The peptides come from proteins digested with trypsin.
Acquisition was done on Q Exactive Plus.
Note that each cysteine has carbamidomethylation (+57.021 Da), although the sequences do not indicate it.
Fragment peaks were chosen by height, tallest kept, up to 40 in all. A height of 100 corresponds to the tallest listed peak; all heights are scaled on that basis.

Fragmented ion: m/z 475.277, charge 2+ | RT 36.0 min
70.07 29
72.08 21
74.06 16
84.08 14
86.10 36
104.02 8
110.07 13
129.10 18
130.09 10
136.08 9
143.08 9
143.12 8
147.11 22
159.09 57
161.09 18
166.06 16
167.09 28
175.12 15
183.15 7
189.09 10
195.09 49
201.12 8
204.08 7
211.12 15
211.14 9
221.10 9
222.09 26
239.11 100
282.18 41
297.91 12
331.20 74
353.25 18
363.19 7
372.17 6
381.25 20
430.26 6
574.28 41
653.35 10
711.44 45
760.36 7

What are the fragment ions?
147.11: y1; 331.20: y3; 430.26: y4; 711.44: y7; 239.11: b2; 129.10: y1-H2O; 130.09: y1-NH3; 221.10: b2-H2O; 74.06: a1; 211.12: a2; 183.15: int(PL-CO); 211.14: int(PL); 282.18: int(PLA); 381.25: int(PLAV); 70.07: imm P; 72.08: imm V; 84.08: imm K-NH3; 86.10: imm L/I; 110.07: imm H

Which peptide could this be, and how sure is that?
THPLAVPSK
How sure: 0.99